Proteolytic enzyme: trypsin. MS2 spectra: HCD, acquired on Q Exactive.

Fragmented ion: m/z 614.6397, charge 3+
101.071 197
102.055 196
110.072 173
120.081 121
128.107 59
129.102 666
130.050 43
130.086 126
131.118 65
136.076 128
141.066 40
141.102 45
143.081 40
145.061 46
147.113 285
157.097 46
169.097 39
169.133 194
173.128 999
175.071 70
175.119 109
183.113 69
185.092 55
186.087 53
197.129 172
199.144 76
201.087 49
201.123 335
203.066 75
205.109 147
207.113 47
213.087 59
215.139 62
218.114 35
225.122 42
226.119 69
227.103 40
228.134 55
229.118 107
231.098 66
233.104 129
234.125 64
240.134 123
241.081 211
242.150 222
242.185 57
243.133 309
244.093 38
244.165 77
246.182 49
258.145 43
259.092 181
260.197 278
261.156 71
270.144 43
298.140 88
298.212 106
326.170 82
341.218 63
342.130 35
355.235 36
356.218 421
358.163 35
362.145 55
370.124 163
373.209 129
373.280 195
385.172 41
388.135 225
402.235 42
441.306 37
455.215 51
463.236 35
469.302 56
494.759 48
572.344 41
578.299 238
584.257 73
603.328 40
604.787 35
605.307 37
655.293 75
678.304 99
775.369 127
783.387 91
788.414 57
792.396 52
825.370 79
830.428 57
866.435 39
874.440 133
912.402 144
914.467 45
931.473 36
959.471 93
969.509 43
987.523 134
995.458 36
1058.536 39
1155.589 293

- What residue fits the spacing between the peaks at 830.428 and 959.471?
  The step is 129.043; glutamate (E) has residue mass 129.043 and matches it.

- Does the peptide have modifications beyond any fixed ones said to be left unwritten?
  No reportable modification.

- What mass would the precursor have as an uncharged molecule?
  1840.897 Da, found by subtracting 1.00728 from the m/z and multiplying the difference by 3.

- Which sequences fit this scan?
  TVEEEVPVEEEAKPEK
Match probability: 0.99

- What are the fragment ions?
  102.055 immonium E, 129.102 y1-H2O, 130.086 y1-NH3, 147.113 y1, 173.128 a2, 183.113 b2-H2O, 201.123 b2, 242.150 y4-H2O^2, 258.145 y2-H2O, 326.170 internal EVP, 358.163 internal VEE, 370.124 internal EEE-H2O, 373.209 y3, 388.135 internal EEE, 455.215 internal EEVP, 572.344 y5, 578.299 y10^2, 584.257 internal PVEEE, 655.293 internal PVEEEA, 775.369 b14-NH3^2, 830.428 y7, 959.471 y8, 1058.536 y9, 1155.589 y10

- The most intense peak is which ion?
  The ion at m/z 173.128 is a2, corresponding to the first 2 residues (TV), charge 1+, minus CO.

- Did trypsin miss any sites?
  No missed sites.

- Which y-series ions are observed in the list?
  y1, y3, y5, y7, y8, y9 and y10.